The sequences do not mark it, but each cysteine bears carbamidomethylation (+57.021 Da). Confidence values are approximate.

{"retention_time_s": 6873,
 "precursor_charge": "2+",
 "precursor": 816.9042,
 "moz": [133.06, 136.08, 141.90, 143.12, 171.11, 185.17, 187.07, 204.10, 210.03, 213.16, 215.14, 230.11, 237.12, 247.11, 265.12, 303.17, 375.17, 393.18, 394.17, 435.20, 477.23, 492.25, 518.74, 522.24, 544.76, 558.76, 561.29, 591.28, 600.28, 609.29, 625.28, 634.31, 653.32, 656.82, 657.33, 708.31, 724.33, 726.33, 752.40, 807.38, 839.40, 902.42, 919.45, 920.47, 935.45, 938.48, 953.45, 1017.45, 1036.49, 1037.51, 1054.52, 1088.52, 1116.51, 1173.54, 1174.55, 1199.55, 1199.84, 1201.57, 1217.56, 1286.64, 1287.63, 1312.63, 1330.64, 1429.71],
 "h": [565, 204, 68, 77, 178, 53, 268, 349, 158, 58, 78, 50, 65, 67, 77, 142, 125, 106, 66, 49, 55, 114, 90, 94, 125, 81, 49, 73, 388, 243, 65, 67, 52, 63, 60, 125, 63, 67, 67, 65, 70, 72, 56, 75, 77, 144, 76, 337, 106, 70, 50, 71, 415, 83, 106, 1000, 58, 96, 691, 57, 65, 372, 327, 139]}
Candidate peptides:
- YTQVWSHDVTIVAN [98%]
Modifications: none | Formula: C74H109N19O23 | Theoretical neutral mass: 1631.7944 Da | Bond coverage: 10 of 13 | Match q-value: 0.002 | Measured neutral mass: 1631.794 Da | Order not shown by the fragments: Y1-T2, W5-H7
Annotation:
1199.55 → b_10-H2O
1217.56 → b_10
133.06 → y_1
1116.51 → b_9
600.28 → b_10-H2O++
1312.63 → b_11-H2O
204.10 → y_2
1017.45 → b_8
1330.64 → b_11
187.07 → y_2-NH3
609.29 → b_10++
136.08 → imm(Y)
171.11 → internal VA
303.17 → y_3
1429.71 → b_12
375.17 → b_3-H2O
492.25 → b_4
393.18 → b_3
558.76 → b_9++
215.14 → internal TI
265.12 → b_2
143.12 → internal VA-CO
902.42 → b_7
1088.52 → a_9
247.11 → b_2-H2O
237.12 → a_2
656.82 → b_11-H2O++
213.16 → internal IV
185.17 → internal IV-CO
230.11 → internal TQ

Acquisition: The digestion used trypsin. Spectra were acquired by HCD fragmentation; the instrument was Orbitrap Fusion.